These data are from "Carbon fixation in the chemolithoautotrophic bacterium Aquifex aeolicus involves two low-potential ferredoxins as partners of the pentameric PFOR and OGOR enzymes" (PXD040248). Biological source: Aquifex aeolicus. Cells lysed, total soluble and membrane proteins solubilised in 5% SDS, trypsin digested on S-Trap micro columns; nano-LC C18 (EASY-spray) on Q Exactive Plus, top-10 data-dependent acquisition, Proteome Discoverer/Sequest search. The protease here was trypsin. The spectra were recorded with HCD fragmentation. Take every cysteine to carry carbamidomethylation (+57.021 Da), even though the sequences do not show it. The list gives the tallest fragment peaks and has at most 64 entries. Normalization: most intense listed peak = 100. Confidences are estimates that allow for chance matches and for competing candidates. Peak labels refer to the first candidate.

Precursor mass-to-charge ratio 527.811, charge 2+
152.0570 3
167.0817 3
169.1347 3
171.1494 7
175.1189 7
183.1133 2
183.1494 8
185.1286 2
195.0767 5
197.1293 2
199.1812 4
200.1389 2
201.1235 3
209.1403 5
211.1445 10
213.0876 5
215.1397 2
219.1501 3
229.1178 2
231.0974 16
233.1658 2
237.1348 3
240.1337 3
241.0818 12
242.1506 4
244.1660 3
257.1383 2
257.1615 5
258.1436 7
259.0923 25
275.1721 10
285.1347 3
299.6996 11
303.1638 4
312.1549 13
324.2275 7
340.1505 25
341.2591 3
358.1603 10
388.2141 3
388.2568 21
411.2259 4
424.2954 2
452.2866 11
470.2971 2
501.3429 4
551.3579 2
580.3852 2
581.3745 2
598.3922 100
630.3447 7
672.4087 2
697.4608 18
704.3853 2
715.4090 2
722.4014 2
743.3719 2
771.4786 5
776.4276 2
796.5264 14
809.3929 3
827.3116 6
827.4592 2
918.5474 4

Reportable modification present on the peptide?
No, none.

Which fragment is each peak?
y2 (275.17) | y3 (388.26) | y4 (501.34) | y5 (598.39) | y5^2+ (299.70) | y6 (697.46) | y7 (796.53) | b2 (259.09) | b3 (358.16) | y2-H2O (257.16) | y2-NH3 (258.14) | b2-H2O (241.08) | b3-H2O (340.15) | a2 (231.10) | internal VP-CO (169.13) | internal PI-CO (183.15) | internal VP (197.13) | internal EV-CO (201.12) | internal PI (211.14) | internal EV (229.12) | internal LQ (242.15) | internal PIL (324.23) | internal PILQ (452.29)

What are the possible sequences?
EEVVPILQK (99%)

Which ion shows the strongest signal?
m/z 598.3922 = y5; the last 5 residues (PILQK), charge 1+.